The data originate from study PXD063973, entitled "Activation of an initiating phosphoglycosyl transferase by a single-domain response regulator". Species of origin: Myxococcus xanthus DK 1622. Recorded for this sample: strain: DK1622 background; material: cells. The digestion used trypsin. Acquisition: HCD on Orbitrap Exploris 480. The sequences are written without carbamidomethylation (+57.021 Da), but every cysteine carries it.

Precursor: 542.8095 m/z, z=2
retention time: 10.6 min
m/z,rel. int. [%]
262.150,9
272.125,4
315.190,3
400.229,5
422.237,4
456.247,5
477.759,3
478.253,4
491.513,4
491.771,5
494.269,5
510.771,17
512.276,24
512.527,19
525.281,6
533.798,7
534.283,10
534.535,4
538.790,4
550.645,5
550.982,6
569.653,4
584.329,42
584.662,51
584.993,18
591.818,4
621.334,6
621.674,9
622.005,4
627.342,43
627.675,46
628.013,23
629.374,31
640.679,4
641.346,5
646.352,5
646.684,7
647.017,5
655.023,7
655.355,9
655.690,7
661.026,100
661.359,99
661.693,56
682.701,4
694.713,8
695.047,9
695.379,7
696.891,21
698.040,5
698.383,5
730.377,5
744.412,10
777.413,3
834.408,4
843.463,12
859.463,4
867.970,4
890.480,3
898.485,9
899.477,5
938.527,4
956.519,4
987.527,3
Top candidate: LQVDPATGRK
Est. probability: 0.85
Modified residues: none
Precursor mass error: +0.7 ppm
Bonds covered: 2 of 9
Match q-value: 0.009
Measured neutral mass: 1083.604 Da
Fragment matches: {"629.374": "y6+", "315.190": "y6++", "843.463": "y8+", "422.237": "y8++", "456.247": "b4+", "477.759": "y9-NH3++", "533.798": "parent-H2O++"}